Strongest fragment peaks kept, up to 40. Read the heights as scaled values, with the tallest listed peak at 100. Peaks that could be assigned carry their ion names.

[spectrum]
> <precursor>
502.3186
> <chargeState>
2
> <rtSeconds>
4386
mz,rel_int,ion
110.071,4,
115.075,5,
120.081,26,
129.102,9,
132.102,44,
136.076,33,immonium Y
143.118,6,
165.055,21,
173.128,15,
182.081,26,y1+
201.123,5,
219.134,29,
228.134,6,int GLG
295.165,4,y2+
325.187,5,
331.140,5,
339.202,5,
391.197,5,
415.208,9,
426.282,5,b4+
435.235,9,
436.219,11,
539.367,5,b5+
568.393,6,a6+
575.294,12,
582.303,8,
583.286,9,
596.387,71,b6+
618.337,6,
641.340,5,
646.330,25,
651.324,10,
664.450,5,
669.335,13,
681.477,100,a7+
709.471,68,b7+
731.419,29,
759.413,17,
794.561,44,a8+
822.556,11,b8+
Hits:
1) RVIGLGLLY	very likely, 85%
2) RGLVAVLLY	long shot, 10%
Modifications: none
Error: +0.0 ppm
Matched intensity: 52%
Cleavages seen: 5 of 8
Source protein: Transmembrane protein 87B (TMEM87B, Q96K49)
Organism: Homo sapiens

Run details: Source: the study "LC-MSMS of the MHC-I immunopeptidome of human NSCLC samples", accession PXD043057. The specimen is from Homo sapiens. Proteogenomic study of the MHC class I immunopeptidome of primary non-small cell lung cancer tumors, using sample-specific RNA-seq databases to identify MHC I-associated peptides and classify them as mutated or unmutated tumor antigens. All runs are tumor samples from individual patients, some injected twice, with no treatment or control groups. Sample conditions: material: lung tumor tissue; clinical group: non-small cell lung carcinoma; extract: MHC class I immunoprecipitation (W6/32), eluted peptides. The peptides were measured without protease digestion. The measurements were made on orbitrap.